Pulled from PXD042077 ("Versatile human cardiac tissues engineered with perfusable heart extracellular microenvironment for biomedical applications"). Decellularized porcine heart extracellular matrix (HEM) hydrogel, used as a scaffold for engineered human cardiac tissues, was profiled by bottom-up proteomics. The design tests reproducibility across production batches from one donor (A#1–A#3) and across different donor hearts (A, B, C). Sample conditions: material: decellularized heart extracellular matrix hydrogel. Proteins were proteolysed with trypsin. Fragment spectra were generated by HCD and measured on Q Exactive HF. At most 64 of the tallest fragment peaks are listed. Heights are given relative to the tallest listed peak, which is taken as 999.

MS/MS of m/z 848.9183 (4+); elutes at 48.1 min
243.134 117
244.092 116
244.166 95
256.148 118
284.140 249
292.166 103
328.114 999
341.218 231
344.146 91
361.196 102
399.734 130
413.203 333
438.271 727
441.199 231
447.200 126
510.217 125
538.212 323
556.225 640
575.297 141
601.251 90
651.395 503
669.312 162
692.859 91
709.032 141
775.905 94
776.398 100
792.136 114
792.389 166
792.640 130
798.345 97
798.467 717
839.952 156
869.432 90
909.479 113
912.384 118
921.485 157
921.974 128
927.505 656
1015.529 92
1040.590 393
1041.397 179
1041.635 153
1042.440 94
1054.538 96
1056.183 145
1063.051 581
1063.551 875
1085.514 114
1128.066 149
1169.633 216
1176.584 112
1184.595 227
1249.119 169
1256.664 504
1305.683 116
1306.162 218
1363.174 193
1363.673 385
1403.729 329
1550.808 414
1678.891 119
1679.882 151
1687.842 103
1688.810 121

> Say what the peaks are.
244.166  y2+ +PK
341.218  y3+ +P
438.271  y4+ +P
651.395  y6+ +GR
798.467  y7+ +F
399.734  y7++
927.505  y8+ +E
1040.590  y9+ +L
1169.633  y10+ +E
1256.664  y11+ +S
1403.729  y12+ +F
1550.808  y13+ +F
775.905  y13++
1678.891  y14+ +K
839.952  y14++
921.485  y15++ +Y
1063.051  y17++ +PW
709.032  y17+++
1184.595  y19++ +NE
1249.119  y20++ +E
1363.174  y22++ +DL
792.136  y26++++
1054.538  y17-NH3++
538.212  b5-NH3+
243.134  int LE
244.092  int EN
284.140  int PW
292.166  int YK
328.114  int PDD
344.146  int DDI
361.196  int FGR
441.199  int PDDI
447.200  int PWY
556.225  int PDDID
575.297  int PWYK
669.312  int PDDIDL
869.432  int PWYKFF
792.389  y26++++ isotope
792.640  y26++++ 2nd isotope
1063.551  y17++ isotope
1363.673  y22++ isotope
1679.882  y14+ isotope

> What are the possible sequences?
INPDDIDLENEPWYKFFSELEFGRPPPK (prob. 0.99)